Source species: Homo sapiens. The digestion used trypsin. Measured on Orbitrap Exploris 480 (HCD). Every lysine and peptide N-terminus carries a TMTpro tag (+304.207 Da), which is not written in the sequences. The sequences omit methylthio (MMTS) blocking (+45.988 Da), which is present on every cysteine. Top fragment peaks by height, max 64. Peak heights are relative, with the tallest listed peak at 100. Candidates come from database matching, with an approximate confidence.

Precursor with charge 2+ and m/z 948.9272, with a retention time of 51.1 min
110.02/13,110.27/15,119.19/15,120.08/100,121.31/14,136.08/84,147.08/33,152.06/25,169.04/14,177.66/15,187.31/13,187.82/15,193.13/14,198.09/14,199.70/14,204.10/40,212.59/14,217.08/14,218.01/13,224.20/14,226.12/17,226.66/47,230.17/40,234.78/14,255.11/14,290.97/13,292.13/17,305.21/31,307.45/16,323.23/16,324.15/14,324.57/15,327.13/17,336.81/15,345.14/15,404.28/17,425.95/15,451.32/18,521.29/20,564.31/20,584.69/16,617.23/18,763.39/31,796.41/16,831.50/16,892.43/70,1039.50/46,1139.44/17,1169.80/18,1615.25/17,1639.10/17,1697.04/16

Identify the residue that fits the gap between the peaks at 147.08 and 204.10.
Difference 57.02, in line with glycine (G) (residue mass 57.02).

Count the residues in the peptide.
The peptide has 13 residues.

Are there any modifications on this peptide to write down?
No, none.

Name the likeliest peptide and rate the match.
SENQEFYQDTFGQ
How sure: high

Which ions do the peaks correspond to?
120.08 immonium F
136.08 immonium Y
892.43 b5
1039.50 b6
204.10 y2
147.08 y1
763.39 b4
305.21 whole tag
521.29 b2
327.13 internal QDT-H2O
345.14 internal QDT

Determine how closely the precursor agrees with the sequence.
theoretical_mz=948.9322; error=-5.3 ppm.

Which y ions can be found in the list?
y1 and y2.